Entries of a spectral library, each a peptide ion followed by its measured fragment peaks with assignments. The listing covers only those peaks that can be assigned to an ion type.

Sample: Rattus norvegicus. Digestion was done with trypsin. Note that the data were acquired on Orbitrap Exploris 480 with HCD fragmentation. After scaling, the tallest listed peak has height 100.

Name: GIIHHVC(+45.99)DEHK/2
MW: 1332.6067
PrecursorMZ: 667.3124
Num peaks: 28
110.071 100 immonium H
129.102 15 y1-H2O
130.086 15 y1-NH3
143.118 35 a2
147.112 33 y1
171.113 32 b2
267.108 13 int. EH
284.172 26 y2
393.261 8 a4
395.206 11 y3-H2O
413.215 15 y3
421.257 23 b4
457.189 11 y7^2
516.713 16 b9-H2O^2
525.717 57 y8^2
530.324 8 a5
558.315 13 b5
582.264 13 y9^2
582.765 14 y9^2 isotope
594.254 16 b10^2
657.378 9 b6
658.312 30 prec-H2O^2
658.806 22 prec-NH3^2
677.236 16 y5
776.312 21 y6
913.360 61 y7
921.408 23 b8
1050.443 60 b9
P(correct): 0.99